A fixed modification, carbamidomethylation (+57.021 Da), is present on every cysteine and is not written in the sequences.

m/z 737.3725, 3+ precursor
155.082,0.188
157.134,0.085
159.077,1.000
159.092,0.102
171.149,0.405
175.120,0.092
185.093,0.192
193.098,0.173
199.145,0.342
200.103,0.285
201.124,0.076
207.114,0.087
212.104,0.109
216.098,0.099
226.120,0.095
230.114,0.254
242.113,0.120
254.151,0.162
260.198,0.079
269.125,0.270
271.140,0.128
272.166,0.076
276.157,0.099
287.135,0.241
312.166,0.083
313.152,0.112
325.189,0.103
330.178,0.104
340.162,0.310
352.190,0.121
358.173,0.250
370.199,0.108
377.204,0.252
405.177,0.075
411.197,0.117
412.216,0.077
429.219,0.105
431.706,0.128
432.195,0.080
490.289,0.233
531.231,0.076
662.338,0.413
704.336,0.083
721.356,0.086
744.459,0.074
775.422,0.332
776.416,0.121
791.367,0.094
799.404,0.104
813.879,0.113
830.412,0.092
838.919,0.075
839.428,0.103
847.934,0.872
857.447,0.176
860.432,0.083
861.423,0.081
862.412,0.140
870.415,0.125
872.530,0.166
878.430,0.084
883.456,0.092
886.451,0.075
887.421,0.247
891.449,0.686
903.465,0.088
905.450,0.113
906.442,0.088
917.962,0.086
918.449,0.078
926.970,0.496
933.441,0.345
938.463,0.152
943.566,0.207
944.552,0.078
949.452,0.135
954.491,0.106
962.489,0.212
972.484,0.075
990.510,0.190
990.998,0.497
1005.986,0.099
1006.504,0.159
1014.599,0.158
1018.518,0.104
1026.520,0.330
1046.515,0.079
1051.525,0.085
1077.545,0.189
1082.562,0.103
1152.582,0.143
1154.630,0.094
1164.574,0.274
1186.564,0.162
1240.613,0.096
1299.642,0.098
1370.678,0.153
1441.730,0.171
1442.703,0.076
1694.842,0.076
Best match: no reliable match
Precursor neutral mass: 2209.096 Da

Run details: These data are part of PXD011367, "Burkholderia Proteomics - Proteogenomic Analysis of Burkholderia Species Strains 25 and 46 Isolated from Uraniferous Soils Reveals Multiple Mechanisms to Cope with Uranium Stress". Sample organism: Burkholderia sp. H5.7(2011). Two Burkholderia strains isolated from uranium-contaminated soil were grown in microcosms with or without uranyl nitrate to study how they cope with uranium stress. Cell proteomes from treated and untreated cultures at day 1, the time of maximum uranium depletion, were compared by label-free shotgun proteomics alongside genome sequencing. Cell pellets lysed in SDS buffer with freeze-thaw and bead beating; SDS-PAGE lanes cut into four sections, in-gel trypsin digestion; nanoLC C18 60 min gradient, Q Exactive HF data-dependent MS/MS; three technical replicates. Recorded for this sample: strain: SRS-46; genome: SAMN08567954; material: cells; treatment: untreated (no uranium); dose: 0 µM uranium; time: 1 day; medium: 4 M medium with 0.04% yeast extract. The protein sample was treated with trypsin for digestion.